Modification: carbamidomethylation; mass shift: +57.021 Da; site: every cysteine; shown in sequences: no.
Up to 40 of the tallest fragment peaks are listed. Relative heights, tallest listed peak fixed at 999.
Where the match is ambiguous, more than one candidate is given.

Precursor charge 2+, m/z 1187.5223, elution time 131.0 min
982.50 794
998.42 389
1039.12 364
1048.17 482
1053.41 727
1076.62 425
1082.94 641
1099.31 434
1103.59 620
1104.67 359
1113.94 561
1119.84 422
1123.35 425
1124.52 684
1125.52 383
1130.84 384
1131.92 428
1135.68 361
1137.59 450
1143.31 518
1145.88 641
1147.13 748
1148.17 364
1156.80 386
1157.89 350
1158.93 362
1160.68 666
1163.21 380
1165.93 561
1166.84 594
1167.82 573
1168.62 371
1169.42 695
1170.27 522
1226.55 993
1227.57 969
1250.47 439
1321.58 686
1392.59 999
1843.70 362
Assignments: y9 (982.50), y10 +A (1053.41), y11 +A (1124.52), y18 (1843.70), b11 (1103.59), b12 +F (1250.47), b13 +A (1321.58), b14 +A (1392.59), b11+i (1104.67), y11+i (1125.52)
Sequence: SAVCLPSASDDFAAGTTCVTTGW [60%]
Observed mass: 2373.030 Da

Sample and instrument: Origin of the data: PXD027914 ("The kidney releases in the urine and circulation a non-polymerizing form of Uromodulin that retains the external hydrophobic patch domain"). Taxonomy: Homo sapiens. Digestion of the proteins employed chymotrypsin. Acquired with CID fragmentation. Fragment masses are of low resolution, good to about 0.5 m/z.